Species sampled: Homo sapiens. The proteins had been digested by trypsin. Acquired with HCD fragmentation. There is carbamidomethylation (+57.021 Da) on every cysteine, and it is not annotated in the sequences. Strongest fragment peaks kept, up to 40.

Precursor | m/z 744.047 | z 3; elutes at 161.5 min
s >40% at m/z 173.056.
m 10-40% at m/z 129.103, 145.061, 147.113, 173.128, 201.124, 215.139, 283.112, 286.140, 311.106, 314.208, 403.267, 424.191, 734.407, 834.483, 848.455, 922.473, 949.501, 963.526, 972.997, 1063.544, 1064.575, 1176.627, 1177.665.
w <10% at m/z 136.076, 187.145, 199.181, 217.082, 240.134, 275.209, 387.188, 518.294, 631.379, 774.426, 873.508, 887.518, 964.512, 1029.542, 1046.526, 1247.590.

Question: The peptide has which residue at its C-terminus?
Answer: K, lysine.

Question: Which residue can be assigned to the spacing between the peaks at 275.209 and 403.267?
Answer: The match is glutamine (Q): gap 128.058, residue mass 128.059.

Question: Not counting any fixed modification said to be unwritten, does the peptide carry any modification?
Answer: Yes, list carbamylation on the N-terminus.

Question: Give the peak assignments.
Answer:
129.10 → y1-H2O
145.06 → a1
147.11 → y1
173.06 → b1
275.21 → y2
286.14 → b2
387.19 → b3
403.27 → y3
518.29 → y4
631.38 → y5
873.51 → y7
922.47 → y15++
973.00 → y16++
1029.54 → y17++

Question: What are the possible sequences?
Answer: [Carbamyl]-ELTDEEAERLQLEIDQKK, probability 99%

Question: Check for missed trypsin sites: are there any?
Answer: Missed cleavage count: 2; located after R9 and K17.

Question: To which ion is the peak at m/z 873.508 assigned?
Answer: m/z 873.508 is y7: the last 7 residues (LEIDQKK), charge 1+.